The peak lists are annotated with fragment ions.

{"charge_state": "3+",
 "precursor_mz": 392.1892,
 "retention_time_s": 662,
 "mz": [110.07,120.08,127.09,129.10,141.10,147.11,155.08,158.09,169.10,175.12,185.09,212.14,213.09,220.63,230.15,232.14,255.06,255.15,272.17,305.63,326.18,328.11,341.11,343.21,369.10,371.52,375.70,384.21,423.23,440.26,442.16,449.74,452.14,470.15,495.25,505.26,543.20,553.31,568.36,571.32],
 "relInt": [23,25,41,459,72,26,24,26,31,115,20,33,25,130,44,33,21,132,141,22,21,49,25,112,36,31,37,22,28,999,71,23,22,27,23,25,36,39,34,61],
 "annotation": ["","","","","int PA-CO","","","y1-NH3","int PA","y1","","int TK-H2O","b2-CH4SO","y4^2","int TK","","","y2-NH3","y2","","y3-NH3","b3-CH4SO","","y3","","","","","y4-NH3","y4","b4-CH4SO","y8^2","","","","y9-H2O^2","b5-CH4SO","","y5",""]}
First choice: M[+15.9949]EDNTKPAPR
Assignment confidence: confident
Chemical formula: C47H79N15O18S | Theoretical neutral mass: 1173.5448 Da | Precursor mass error: +0.8 ppm | Share of listed intensity explained: 68% | Bond coverage: 6 of 9 | Species: Homo sapiens | Residues the ladder does not order: M1-E2, D3-T5

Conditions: Sample source (organism): Homo sapiens. Sample details: clinical group: histologically normal; time: adult; material: urinary bladder; extract: SDS-PAGE gel protein fractionation; method: gel fractionation, LTQ Orbitrap Elite; fraction: 21. Fragmentation = HCD.